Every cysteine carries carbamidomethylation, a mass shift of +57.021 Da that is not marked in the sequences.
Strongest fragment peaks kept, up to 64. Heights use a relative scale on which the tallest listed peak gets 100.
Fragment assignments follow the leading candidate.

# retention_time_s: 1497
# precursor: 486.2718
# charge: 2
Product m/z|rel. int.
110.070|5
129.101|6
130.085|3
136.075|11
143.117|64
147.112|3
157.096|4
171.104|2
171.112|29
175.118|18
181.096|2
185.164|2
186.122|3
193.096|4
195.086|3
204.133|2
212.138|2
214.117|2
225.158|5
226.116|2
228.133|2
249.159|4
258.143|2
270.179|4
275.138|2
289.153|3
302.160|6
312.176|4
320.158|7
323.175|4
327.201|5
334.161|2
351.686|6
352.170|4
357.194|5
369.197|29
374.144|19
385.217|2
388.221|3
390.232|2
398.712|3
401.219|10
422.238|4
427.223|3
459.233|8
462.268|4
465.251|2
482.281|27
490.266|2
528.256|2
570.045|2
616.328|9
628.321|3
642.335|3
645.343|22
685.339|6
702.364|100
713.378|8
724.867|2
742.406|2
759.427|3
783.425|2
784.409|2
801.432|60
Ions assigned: 175.118 [y1] | 312.176 [y2] | 369.197 [y3] | 482.281 [y4] | 645.343 [y5] | 323.175 [y5 2+] | 702.364 [y6] | 351.686 [y6 2+] | 801.432 [y7] | 401.219 [y7 2+] | 171.112 [b2] | 270.179 [b3] | 327.201 [b4] | 490.266 [b5] | 352.170 [y3-NH3] | 465.251 [y4-NH3] | 628.321 [y5-NH3] | 685.339 [y6-NH3] | 784.409 [y7-NH3] | 143.117 [a2] | 462.268 [a5] | 129.101 [VG-CO internal] | 157.096 [VG internal] | 195.086 [GH internal] | 320.158 [VGY internal] | 110.070 [imm(H)] | 136.075 [imm(Y)]
Candidate: GIVGYIGHR (99%)
Mods: none | Theoretical neutral mass: 970.5348 Da | Precursor error: -6.0 ppm | Intensity explained: 76% | Bond coverage: 7 of 8 | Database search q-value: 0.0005 | Observed mass: 970.529 Da

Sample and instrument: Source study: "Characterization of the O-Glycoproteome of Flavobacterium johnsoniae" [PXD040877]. Derived from Flavobacterium johnsoniae UW101. Recorded for this sample: strain: UW101; material: soluble fraction; extract: SDS-PAGE gel bands, trypsin digest. Digestion was done with trypsin. MS instrument: Orbitrap Fusion Lumos.